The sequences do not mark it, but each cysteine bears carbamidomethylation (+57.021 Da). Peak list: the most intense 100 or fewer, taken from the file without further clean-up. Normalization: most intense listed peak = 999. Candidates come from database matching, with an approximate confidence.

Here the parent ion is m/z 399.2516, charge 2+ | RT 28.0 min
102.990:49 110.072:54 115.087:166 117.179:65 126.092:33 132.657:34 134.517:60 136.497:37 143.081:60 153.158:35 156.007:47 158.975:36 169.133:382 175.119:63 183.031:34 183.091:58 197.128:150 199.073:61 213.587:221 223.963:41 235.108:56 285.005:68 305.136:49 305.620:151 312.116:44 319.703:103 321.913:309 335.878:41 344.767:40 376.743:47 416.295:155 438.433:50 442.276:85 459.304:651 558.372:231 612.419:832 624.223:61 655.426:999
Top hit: AAPVIK[Carbamyl]R (0.90)
Calculated mass: 796.4919 Da
Precursor error: -4.1 ppm
Intensity explained: 51%
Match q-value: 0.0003
Protein: Titin (Ttn, A2ASS6)
Location: 4342-4348
Precursor neutral mass: 796.489 Da
Order not shown by the fragments: I5-K6
Peak annotations: 175.119 = y1, 459.304 = y3, 558.372 = y4, 655.426 = y5, 143.081 = b2, 442.276 = y3-17, 319.703 = y5-17^2, 115.087 = a2, 169.133 = internal PV-28, 197.128 = internal PV

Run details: The analysed material came from Mus musculus. Experimental condition: genotype: PABPN1 knockdown (shRNA); extract: acetyl-lysine peptide enrichment. Peptides were generated by digestion with trypsin. Note that the instrument was Q Exactive.